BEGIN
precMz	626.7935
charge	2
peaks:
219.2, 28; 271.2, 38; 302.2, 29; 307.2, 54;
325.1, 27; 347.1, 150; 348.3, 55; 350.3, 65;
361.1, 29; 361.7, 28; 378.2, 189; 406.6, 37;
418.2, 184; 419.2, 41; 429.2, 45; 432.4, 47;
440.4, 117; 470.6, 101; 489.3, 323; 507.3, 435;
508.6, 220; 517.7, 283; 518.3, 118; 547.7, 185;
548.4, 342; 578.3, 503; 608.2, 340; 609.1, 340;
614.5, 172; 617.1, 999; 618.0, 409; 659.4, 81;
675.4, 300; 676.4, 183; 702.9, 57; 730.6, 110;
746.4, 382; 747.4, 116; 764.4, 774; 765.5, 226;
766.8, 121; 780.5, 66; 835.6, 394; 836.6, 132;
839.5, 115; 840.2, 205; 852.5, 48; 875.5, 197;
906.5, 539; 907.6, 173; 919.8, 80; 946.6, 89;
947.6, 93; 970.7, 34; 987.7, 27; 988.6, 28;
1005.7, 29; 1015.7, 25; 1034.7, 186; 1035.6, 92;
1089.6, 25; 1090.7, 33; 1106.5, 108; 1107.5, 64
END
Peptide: AFQAAWAEAC(+57.02)K 0.99
Molecular formula: C56H81N15O16S | Mass error: +1.4 ppm | Intensity explained: 51% | Precursor neutral mass: 1251.572 Da | Residues the ladder does not order: A1-F2
Labelled peaks: 219.2 -> b2, 307.2 -> y2, 347.1 -> b3, 378.2 -> y3, 418.2 -> b4, 419.2 -> b4 M+1, 489.3 -> b5, 507.3 -> y4, 578.3 -> y5, 675.4 -> b6, 746.4 -> b7, 764.4 -> y6, 765.5 -> y6 M+1, 835.6 -> y7, 836.6 -> y7 M+1, 875.5 -> b8, 906.5 -> y8, 907.6 -> y8 M+1, 946.6 -> b9, 1034.7 -> y9, 1035.6 -> y9 M+1, 1089.6 -> b10-17, 1106.5 -> b10, 1107.5 -> b10 M+1

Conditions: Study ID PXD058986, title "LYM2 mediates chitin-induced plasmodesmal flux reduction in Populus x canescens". This sample is of Populus tremula x Populus alba origin. Conditions of this sample: strain: INRA 717-1B4; material: leaf; extract: chitin bead affinity pull-down, SDS-PAGE gel slice in-gel tryptic digest. Proteolysis was carried out with trypsin. Recorded on LTQ Orbitrap Velos. Fragments were measured at unit resolution, so match them within 0.5 m/z.